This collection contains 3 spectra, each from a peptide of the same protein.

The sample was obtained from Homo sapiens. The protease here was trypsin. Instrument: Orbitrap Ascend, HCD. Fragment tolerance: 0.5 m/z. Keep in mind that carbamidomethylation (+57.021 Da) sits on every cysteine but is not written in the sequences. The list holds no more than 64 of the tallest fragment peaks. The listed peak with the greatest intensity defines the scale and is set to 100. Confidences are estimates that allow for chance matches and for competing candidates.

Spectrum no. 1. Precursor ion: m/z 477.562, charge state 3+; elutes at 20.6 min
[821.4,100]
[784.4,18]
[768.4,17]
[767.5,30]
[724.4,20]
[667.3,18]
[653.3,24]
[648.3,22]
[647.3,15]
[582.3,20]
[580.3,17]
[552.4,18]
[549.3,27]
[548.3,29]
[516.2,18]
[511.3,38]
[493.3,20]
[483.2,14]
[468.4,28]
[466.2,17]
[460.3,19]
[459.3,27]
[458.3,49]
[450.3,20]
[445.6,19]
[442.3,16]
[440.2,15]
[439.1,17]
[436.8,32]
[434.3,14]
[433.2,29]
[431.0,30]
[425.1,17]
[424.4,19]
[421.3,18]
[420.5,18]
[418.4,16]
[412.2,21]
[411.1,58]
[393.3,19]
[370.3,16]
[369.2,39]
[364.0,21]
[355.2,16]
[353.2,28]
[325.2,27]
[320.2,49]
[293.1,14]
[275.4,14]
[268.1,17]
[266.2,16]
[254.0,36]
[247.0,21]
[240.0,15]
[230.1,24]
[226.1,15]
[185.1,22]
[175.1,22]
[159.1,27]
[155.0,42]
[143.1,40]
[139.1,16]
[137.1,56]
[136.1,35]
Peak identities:
  137.1 y1-H2O+
  155.0 y1+
  230.1 a2+
  355.2 b3+
  411.1 y7++
  493.3 y4+
  511.3 b5+
  653.3 y5+
  724.4 y6+
  821.4 y7+
Interpretation: CPPGVVPACHNSK(+8)
Certainty: high

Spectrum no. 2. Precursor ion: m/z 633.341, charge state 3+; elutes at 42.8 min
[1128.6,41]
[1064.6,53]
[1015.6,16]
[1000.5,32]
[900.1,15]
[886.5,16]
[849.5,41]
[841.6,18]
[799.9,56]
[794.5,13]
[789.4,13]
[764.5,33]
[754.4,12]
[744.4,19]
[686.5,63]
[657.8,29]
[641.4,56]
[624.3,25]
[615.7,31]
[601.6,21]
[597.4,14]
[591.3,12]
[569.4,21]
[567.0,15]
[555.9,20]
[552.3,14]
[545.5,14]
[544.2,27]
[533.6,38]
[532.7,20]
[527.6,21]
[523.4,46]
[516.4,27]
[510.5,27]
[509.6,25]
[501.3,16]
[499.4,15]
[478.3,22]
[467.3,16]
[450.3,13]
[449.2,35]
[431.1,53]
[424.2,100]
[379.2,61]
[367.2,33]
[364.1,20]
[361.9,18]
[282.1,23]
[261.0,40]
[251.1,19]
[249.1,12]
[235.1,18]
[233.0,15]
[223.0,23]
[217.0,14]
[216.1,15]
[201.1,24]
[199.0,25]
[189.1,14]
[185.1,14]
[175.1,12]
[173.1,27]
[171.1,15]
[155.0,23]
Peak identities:
  173.1 a2+
  185.1 y1+
  201.1 b2+
  282.1 y2+
  467.3 b6-H2O+
  532.7 y10++
  552.3 y5-NH3+
  569.4 y5+
  657.8 y12++
  764.5 y15++
  789.4 y7-H2O+
  799.9 y16++
  849.5 y17++
  900.1 y18++
  1064.6 y10+
Interpretation: VTVAGGVHISGLHTESAPR(+10)
Certainty: high

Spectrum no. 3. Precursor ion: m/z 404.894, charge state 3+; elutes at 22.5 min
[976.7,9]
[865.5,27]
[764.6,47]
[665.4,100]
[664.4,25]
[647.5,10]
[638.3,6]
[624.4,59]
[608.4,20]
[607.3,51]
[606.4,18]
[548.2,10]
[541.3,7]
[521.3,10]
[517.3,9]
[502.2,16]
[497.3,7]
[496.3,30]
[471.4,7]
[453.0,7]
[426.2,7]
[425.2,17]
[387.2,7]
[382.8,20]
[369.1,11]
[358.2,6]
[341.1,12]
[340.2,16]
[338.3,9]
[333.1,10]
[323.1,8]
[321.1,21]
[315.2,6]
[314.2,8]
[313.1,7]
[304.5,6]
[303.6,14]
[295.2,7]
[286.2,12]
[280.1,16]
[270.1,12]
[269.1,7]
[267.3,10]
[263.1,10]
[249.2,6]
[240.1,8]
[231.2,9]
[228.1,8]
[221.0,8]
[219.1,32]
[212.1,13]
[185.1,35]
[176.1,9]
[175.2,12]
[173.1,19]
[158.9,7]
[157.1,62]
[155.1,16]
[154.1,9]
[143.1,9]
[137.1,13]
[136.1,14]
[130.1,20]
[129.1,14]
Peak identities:
  185.1 y1+
  219.1 a2+
  321.1 y2+
  323.1 y9+++
  333.1 y6++
  521.3 y4+
  548.2 b5+
  665.4 y6+
  764.6 y7+
  865.5 y8+
Interpretation: VFTTVGSAEK(+8)R(+10)
Certainty: high

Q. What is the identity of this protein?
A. Fatty acid synthase (FASN, P49327).